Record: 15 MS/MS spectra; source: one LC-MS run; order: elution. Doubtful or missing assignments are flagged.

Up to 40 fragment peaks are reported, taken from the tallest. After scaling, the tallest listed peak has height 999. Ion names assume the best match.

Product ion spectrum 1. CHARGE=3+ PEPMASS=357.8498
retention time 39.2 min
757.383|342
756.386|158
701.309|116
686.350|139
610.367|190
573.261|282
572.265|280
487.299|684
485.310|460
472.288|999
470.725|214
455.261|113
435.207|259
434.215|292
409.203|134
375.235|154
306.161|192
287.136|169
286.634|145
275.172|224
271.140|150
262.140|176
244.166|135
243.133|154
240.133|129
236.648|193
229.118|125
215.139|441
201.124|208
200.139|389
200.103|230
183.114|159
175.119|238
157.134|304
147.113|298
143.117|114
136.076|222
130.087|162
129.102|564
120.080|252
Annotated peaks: 147.113 is y1 | 262.140 is y2 | 409.203 is y3 | 572.265 is y4 | 286.634 is y4 2+ | 701.309 is y5 | 243.133 is b2 | 129.102 is y1-H2O | 130.087 is y1-NH3 | 470.725 is y7-H2O 2+ | 215.139 is a2 | 120.080 is imm(F) | 136.076 is imm(Y)
Assignment: LEKEYFDK
Reliability: 99%
Could also be: nothing close

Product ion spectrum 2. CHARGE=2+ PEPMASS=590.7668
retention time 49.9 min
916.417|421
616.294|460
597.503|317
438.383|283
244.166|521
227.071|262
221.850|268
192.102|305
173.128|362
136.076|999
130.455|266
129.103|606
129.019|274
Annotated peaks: 244.166 is y2 | 616.294 is y6 | 916.417 is y8 | 129.103 is y1-H2O | 136.076 is imm(Y)
Assignment: YTNWGADEPK
Reliability: 90%
Could also be: nothing close

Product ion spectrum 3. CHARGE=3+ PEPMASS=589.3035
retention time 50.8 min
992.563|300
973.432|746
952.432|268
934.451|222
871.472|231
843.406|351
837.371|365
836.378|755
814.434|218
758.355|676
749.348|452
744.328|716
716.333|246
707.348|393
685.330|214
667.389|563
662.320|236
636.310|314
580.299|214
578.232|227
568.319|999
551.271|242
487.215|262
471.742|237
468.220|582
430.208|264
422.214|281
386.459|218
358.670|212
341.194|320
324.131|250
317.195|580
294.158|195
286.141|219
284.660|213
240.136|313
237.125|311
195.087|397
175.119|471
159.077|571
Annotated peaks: 341.194 is y3 | 568.319 is y6 | 667.389 is y7 | 871.472 is y9 | 468.220 is b5 | 636.310 is b7 | 707.348 is b8 | 240.136 is internal AAP | 294.158 is internal VGH
Assignment: TSHAAPAATSGFVGAVGHK
Reliability: 90%
Could also be: nothing close

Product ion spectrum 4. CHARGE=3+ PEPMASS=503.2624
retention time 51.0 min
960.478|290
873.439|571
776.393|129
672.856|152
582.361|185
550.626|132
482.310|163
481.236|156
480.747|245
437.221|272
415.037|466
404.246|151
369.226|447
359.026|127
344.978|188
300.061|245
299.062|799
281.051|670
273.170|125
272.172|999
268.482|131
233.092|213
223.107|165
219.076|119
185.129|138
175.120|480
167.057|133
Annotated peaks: 175.120 is y1 | 776.393 is y6 | 873.439 is y7 | 437.221 is y7 2+ | 960.478 is y8 | 480.747 is y8 2+ | 672.856 is y12 2+ | 233.092 is b2-H2O | 223.107 is a2
Assignment: YSALLSPSEQEKR
Reliability: 90%
Could also be: nothing close

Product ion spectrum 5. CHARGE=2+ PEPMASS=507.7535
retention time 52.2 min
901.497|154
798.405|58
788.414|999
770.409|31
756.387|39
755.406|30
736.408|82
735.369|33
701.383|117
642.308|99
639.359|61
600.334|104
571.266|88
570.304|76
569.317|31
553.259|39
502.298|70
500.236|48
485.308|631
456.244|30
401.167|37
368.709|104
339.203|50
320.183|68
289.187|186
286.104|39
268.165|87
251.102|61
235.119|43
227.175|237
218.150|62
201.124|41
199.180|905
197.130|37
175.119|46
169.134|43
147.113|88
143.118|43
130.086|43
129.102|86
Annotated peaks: 175.119 is y1 | 502.298 is y4 | 639.359 is y5 | 320.183 is y5 2+ | 736.408 is y6 | 368.709 is y6 2+ | 251.102 is a2
Assignment: DYPHLVDR
Reliability: 90%
Could also be: nothing close
Likely co-fragmented peptide: LLSTDPVAAK, 2+, precursor 507.79. Ions: 147.113 is y1 | 218.150 is y2 | 227.175 is b2 | 289.187 is y3 | 485.308 is y5 | 600.334 is y6 | 701.383 is y7 | 788.414 is y8 | 901.497 is y9

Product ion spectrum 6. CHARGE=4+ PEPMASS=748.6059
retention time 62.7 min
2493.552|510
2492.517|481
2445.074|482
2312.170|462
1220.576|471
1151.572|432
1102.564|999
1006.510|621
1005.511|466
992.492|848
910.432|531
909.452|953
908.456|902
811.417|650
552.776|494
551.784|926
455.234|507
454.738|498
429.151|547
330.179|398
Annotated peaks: 811.417 is y8 | 908.456 is y9 | 454.738 is y9 2+ | 1005.511 is y10 | 1102.564 is y11 | 551.784 is y11 2+ | 909.452 is y9 13C
Assignment: IHPQSQPQEDTSPESDIPPPPNSSPPGR
Reliability: 60%
Could also be: nothing close

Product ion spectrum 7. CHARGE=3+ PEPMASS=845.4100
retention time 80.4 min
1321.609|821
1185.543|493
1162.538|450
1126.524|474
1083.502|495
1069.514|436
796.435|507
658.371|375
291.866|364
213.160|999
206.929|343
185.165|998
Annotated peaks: 796.435 is y6 | 1083.502 is y9 | 1321.609 is y11 | 213.160 is b2 | 185.165 is a2
Assignment: IVANTFTTYTTHTDGDIHELER
Reliability: 60%
Could also be: nothing close

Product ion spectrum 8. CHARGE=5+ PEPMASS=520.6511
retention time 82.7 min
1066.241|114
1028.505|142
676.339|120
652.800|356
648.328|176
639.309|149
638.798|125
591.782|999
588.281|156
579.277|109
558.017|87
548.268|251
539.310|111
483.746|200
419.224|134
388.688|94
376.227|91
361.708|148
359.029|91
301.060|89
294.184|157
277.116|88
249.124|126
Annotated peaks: 361.708 is y5 2+ | 419.224 is y6 2+ | 483.746 is y7 2+ | 548.268 is y8 2+ | 591.782 is y9 2+ | 648.328 is y10 2+ | 277.116 is b2 | 588.281 is b9 2+ | 652.800 is b10 2+ | 1028.505 is b8-H2O | 579.277 is b9-H2O 2+ | 249.124 is a2
Assignment: FEKEQRPMEELSEEDRFMLR
Reliability: 90%
Could also be: nothing close

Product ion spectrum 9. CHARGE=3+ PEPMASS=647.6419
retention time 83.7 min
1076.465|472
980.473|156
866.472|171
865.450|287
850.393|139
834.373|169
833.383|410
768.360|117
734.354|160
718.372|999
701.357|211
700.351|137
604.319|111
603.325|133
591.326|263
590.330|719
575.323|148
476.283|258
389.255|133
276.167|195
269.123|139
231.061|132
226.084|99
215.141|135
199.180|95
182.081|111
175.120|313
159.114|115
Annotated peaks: 175.120 is y1 | 276.167 is y2 | 389.255 is y3 | 476.283 is y4 | 590.330 is y5 | 718.372 is y6 | 865.450 is y7 | 980.473 is y8 | 603.325 is b5 | 833.383 is b7 | 1076.465 is b9 | 701.357 is y6-NH3 | 269.123 is b2-NH3 | 700.351 is b6-H2O | 215.141 is internal LT | 231.061 is internal DD
Assignment: ERFGIDDQDFQNSLTR
Reliability: 99%
Could also be: nothing close

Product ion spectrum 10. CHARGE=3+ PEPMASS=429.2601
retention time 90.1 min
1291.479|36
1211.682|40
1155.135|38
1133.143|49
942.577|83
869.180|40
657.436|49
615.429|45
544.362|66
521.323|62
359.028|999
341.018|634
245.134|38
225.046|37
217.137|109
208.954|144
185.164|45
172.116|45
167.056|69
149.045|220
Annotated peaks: 544.362 is y4 | 657.436 is y5 | 942.577 is y8 | 521.323 is y9 2+ | 245.134 is b2 | 217.137 is a2
Assignment: MLVGDIIQIRK
Reliability: 90%
Could also be: nothing close

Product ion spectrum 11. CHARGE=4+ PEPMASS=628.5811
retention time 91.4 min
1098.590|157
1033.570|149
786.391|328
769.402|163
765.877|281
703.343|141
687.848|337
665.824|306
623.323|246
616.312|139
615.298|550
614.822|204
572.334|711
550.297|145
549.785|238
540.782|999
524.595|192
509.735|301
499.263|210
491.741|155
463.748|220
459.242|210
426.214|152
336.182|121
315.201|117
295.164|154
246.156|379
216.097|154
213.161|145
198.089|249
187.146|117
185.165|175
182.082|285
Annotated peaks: 246.156 is y2 | 336.182 is y6 2+ | 786.391 is y7 | 615.298 is y12 2+ | 665.824 is y13 2+ | 765.877 is y15 2+ | 213.161 is b2 | 769.402 is b8 | 185.165 is a2
Assignment: VLLEAGEGLVTVTPTTGSDGRPDAR
Reliability: 90%
Could also be: nothing close

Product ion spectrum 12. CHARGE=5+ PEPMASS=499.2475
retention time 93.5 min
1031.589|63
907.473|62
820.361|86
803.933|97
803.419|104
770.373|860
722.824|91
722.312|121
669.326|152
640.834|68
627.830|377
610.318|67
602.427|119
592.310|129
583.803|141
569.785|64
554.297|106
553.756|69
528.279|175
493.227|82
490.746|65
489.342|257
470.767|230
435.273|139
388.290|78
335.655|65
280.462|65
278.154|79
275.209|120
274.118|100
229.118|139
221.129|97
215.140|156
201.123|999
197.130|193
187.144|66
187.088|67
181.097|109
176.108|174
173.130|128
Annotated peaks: 275.209 is y2 | 388.290 is y3 | 489.342 is y4 | 602.427 is y5 | 1031.589 is y8 | 722.312 is b6 | 221.129 is a2
Assignment: FTDDDKTDHLSWEWNLTIKK
Reliability: 90%
Could also be: nothing close

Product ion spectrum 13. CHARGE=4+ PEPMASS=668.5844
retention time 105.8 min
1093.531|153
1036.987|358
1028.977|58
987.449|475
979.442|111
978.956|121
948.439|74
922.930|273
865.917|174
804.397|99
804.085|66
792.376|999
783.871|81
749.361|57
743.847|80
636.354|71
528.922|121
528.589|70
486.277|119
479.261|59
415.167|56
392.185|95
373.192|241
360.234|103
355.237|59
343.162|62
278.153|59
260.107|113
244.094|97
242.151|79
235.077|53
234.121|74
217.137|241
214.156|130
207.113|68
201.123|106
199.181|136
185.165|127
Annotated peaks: 360.234 is y3 | 636.354 is y5 | 743.847 is y12 2+ | 792.376 is y13 2+ | 528.589 is y13 3+ | 865.917 is y14 2+ | 922.930 is y15 2+ | 987.449 is y16 2+ | 1036.987 is y17 2+ | 1093.531 is y18 2+ | 373.192 is b3 | 486.277 is b4 | 948.439 is y8-NH3 | 783.871 is y13-NH3 2+ | 978.956 is y16-NH3 2+ | 217.137 is a2 | 214.156 is internal QL-CO | 242.151 is internal QL | 244.094 is internal EN | 260.107 is internal MQ | 343.162 is internal VEN | 355.237 is internal QLI | 528.922 is y13 3+ 13C
Assignment: LMQLIVENFPSYRDEAEFEGKR
Reliability: 90%
Could also be: nothing close

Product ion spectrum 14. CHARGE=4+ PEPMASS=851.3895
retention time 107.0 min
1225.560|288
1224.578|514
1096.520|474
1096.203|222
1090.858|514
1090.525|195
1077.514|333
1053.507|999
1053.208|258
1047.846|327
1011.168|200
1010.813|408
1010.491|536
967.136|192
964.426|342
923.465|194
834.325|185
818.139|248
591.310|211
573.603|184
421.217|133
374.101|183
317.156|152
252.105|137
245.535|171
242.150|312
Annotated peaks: 964.426 is y9 | 1077.514 is y10 | 1224.578 is y11 | 591.310 is b5
Assignment: VITNYFSAHDNDANLQM[Oxidation]DIFLEEDGNVSSK
Reliability: 60%
Could also be: nothing close

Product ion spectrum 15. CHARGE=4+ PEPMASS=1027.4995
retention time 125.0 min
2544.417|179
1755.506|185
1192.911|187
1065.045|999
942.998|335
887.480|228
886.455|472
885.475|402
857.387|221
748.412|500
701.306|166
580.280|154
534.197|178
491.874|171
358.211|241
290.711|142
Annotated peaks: 748.412 is y6 | 885.475 is y7 | 886.455 is y15 2+ | 942.998 is y16 2+ | 1065.045 is y18 2+ | 701.306 is b7 | 857.387 is b9
Assignment: MEPAGSQGVWGLDDFQFLPFIWGSSQLIDHPHLEPR
Reliability: 60%
Could also be: nothing close

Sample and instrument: The biological source of the sample is Mus musculus. Protein cleavage by trypsin. Precursors were fragmented using HCD; instrument: Orbitrap Exploris 480.